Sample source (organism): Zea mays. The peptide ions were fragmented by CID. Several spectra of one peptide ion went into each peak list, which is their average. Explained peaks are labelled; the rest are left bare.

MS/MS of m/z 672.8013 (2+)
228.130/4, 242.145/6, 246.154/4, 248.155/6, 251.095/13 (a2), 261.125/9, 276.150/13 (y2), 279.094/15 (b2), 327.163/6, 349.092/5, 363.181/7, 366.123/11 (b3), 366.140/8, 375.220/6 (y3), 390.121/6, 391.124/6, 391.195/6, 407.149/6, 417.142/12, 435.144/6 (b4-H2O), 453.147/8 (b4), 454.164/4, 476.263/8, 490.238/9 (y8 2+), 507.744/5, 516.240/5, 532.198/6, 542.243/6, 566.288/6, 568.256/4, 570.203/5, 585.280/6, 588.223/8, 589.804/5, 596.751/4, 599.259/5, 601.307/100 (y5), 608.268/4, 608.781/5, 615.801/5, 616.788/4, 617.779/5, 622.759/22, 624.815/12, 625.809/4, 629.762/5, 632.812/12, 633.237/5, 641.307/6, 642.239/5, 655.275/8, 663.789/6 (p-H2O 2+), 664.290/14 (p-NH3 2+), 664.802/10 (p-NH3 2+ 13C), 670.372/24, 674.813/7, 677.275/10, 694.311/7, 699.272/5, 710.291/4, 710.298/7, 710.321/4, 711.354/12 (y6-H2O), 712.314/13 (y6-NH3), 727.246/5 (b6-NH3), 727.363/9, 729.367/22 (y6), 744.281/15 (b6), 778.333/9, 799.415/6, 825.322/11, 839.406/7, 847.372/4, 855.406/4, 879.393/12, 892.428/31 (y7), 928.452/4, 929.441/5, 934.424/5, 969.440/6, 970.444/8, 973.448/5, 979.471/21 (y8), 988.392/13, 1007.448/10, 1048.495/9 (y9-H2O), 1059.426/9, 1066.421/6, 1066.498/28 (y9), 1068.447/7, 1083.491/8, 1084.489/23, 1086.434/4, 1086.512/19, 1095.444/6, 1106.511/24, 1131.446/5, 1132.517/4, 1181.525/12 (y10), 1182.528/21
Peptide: YDSSYQPEVEK
Conf.: near certain, 99%
Competing matches: none in contention
Modifications: none; Formula: C59H85N13O23; Monoisotopic mass: 1343.5881 Da; Matched intensity: 39%; Backbone bonds with an ion: 8 of 10